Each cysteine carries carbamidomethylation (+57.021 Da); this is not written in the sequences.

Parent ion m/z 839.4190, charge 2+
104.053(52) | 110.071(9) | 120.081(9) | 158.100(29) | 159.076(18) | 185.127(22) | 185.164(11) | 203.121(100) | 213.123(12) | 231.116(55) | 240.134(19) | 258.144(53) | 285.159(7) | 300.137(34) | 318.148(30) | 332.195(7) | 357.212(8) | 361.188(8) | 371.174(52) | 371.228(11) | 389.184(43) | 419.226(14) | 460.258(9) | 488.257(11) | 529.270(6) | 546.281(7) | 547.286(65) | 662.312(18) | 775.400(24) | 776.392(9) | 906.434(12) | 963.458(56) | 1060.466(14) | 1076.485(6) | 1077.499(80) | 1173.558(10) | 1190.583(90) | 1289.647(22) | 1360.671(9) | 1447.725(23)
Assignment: MVSAVLNGMLDQSFR(+10) (99%)
Modifications: a heavy SILAC label on R15 | Calculated mass: 1676.8254 Da | Mass error: -1.1 ppm | Share of listed intensity explained: 91% | Bonds covered: 13 of 14 | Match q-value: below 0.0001 | Protein: DNA-dependent protein kinase catalytic subunit (PRKDC, P78527) | Precursor neutral mass: 1676.823 Da | Stretches of unproven order: M1-V2
Peak identities:
104.053: immonium M
120.081: immonium F
159.076: internal SA
185.127: y1
203.121: a2
231.116: b2
240.134: internal VSA-H2O
258.144: internal VSA
300.137: b3-H2O
318.148: b3
332.195: y2
357.212: internal VSAV
361.188: a4
371.174: b4-H2O
371.228: internal SAVL
389.184: b4
419.226: y3
460.258: a5
488.257: b5
529.270: y4-H2O
547.286: y4
662.312: y5
775.400: y6
906.434: y7
963.458: y8
1060.466: y9-NH3
1077.499: y9
1173.558: y10-NH3
1190.583: y10
1289.647: y11
1447.725: y13

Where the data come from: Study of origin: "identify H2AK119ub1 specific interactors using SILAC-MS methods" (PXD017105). The sample was prepared from Homo sapiens. Recorded for this sample: strain: HEK293T; material: nuclear extract pull-down; extract: mononucleosome pull-down, in-gel digest; bait: H2AK119ub1 mononucleosome and unmodified H2A mononucleosome mixed. The peptides result from digestion with trypsin. Which instrument and fragmentation? Q Exactive and HCD.